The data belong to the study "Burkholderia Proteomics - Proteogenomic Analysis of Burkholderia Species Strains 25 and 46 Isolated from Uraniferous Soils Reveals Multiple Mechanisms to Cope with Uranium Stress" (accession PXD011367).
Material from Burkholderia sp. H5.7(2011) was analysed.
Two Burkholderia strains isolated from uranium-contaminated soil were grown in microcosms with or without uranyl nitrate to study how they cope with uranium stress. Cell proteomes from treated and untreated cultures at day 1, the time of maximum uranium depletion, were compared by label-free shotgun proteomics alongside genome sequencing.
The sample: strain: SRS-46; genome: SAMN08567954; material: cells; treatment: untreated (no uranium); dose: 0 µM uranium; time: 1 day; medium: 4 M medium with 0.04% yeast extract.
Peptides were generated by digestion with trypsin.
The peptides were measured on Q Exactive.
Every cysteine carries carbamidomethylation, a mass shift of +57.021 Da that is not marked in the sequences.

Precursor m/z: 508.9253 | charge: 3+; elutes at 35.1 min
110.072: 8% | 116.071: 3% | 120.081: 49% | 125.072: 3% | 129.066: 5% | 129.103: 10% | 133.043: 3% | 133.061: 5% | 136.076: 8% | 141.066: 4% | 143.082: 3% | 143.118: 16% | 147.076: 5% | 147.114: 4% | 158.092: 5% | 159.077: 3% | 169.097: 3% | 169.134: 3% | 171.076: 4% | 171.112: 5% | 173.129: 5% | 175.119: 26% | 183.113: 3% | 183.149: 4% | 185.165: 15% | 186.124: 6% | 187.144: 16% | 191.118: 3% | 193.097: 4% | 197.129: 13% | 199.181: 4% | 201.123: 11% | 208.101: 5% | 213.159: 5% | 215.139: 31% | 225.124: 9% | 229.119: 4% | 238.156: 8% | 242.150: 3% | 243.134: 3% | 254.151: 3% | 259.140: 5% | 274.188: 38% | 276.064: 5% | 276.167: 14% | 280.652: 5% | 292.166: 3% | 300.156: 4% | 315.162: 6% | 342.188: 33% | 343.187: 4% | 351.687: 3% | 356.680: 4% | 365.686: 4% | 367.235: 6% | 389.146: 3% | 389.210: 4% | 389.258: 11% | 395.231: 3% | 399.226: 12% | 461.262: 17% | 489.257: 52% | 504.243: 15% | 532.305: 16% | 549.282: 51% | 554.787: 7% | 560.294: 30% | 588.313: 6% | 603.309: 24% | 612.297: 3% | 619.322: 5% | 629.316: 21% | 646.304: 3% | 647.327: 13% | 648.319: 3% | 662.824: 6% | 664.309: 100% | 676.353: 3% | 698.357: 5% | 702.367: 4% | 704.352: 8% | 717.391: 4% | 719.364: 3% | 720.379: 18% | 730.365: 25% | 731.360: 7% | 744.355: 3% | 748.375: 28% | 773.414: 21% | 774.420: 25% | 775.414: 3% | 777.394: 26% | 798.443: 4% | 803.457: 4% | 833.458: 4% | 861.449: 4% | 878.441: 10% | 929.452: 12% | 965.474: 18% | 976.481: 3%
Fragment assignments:
y1 +R	175.119
y2 +T	276.167
y4 +CL	549.282
y5 +D	664.309
y6 +I	777.394
y7 +T	878.441
y8 +S	965.474
b3 +RGQ	342.188
b4 +F	489.257
b5 +A	560.294
b5(2+)	280.652
b6 +S	647.327
b7 +T	748.375
b9 +ID	976.481
y1-17	158.092
y2-17	259.140
y3-18(2+)	186.124
y5-18	646.304
b6-18	629.316
b6-18(2+)	315.162
b7-18	730.365
b7-18(2+)	365.686
a4	461.262
a7	720.379
AS-18 internal	141.066
AS internal	159.077
TI-28 internal	187.144
TI-18 internal	197.129
ID-28 internal	201.123
TI internal	215.139
ID internal	229.119
DC internal	276.064
IDC internal	389.146
imm(F)	120.081
imm(C(cam))	133.043
Proposed sequence: RGQFASTIDCLTR
How sure: very strong
Modified residues: only the fixed ones
Calculated monoisotopic mass: 1523.7515 Da
Matched intensity: 59%
Cleavages seen: 9 of 12
Order not shown by the fragments: R1-Q3, C10-L11